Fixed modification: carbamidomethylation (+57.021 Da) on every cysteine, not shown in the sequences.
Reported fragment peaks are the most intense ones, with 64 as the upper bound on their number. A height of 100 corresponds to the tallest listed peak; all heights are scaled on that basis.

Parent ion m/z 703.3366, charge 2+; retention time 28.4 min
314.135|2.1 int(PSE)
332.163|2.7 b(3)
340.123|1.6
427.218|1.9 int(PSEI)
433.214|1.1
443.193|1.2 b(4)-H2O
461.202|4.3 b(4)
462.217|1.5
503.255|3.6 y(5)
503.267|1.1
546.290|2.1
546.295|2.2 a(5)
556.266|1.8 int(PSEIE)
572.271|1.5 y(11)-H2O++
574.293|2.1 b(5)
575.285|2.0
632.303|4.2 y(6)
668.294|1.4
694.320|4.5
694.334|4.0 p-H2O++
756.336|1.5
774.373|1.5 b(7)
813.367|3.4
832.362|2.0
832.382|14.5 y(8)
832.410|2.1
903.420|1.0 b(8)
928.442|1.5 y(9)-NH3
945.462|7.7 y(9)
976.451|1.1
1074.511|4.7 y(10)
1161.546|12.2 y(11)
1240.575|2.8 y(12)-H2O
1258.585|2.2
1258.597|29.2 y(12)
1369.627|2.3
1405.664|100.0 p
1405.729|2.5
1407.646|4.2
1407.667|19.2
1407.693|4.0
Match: FPSEIEAEGNGQK
Match confidence: 99%
Molecular formula: C60H92N16O23
Monoisotopic mass: 1404.6521 Da
Precursor error: +4.6 ppm
Explained intensity: 78%
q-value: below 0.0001
Order not fixed by the main ion series: E6-A7, G9-K13

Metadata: The analysed material came from Chryseobacterium nematophagum. Overnight culture supernatants were filtered and proteins precipitated with TCA, then digested with trypsin by FASP. Peptides were run by nanoLC on a C18 Aurora column coupled to a timsTOF HT in DDA-PASEF mode. Sample conditions: material: culture supernatant (secreted proteins); genotype: wild type; time: overnight culture; extract: TCA precipitation. Digested with trypsin. What were the spectra measured on? timsTOF HT.